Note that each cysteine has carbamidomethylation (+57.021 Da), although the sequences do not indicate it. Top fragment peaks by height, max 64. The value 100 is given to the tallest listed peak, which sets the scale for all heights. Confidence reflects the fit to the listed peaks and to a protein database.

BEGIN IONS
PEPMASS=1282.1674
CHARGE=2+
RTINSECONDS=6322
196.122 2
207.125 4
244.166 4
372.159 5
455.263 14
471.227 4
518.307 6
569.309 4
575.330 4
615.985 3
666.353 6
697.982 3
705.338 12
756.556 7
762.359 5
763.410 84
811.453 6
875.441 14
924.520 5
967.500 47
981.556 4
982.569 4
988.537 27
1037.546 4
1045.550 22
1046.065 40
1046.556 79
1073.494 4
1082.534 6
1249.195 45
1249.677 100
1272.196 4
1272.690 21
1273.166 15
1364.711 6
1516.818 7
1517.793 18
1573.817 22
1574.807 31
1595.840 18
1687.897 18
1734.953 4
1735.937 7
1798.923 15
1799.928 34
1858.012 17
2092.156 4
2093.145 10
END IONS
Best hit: QMLVPHGLLGPGPIAN[Deamidated]GFPPGGPGGPK
Certainty: probable, 90%
Competing matches: none found
Modifications: deamidation on N16 | Elemental formula: C118H183N31O31S | Mass error: -8.4 ppm | From protein: Serine/threonine-protein phosphatase 1 regulatory subunit 10 (PPP1R10, Q96QC0) | Taxon: Homo sapiens | Neutral mass: 2562.320 Da
Peak annotations:
244.166  y(2)
455.263  y(5)
518.307  int(PHGLL)
569.309  b(5)
575.330  int(PHGLLG)
666.353  y(8)
763.410  y(9)
967.500  y(11)
1046.065  b(22)-H2O^2+
1046.556  y(23)^2+
1082.534  y(12)
1273.166  p-H2O^2+
1517.793  y(17)
1574.807  y(18)
1687.897  y(19)
1858.012  y(21)

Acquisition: Species of origin: Homo sapiens. Conditions of this sample: strain: U2OS; extract: His10-SUMO-2 conjugate purification (denaturing). The digesting enzyme was trypsin. Fragmentation technique: HCD.